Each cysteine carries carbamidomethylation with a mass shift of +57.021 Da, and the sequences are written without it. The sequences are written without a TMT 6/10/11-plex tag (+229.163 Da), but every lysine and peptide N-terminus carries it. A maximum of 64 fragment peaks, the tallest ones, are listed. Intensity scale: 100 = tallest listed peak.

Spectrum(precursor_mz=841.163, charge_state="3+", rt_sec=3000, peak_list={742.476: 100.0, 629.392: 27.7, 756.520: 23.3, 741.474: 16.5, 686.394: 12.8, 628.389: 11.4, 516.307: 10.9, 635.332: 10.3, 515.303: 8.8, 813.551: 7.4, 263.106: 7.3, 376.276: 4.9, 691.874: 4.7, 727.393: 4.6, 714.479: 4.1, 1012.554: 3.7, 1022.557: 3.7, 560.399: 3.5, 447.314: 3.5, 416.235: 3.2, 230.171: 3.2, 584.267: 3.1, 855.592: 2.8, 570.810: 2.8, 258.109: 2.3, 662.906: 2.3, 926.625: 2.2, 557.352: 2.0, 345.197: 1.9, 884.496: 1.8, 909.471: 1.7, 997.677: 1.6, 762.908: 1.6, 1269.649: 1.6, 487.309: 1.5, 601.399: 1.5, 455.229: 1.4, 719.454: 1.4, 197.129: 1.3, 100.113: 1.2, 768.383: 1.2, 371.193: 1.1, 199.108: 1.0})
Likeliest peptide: DVLEPTQQELAAAAVPVLAK
Match confidence: 0.99
Lower-ranked matches: none
Modified residues: only the fixed ones | Calculated monoisotopic mass: 2520.4569 Da | Intensity explained: 23% | Taxon: Rattus norvegicus | Observed mass: 2520.467 Da | Residues whose order the peaks leave open: V2-L3, P5-T6, Q8-E9, L10-A13, P16-V17
Assignments: 376.276 y1; 447.314 y2; 560.399 y3; 756.520 y5; 855.592 y6; 926.625 y7; 345.197 b1; 557.352 b3; 686.394 b4; 884.496 b6; 1012.554 b7; 1269.649 b9; 371.193 QEL internal; 455.229 PTQQ internal; 584.267 PTQQE internal; 230.171 tag ion

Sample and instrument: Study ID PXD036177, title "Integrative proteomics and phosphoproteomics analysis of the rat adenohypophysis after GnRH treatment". The origin of the sample is Rattus norvegicus. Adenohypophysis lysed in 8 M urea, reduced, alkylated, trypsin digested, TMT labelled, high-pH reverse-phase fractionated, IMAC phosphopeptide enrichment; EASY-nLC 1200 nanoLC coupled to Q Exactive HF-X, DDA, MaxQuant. Experimental condition: material: adenohypophysis; multiplexed conditions: negative control and GnRH (gonadorelin) treated. Cleaved with trypsin. The method of fragmentation was HCD.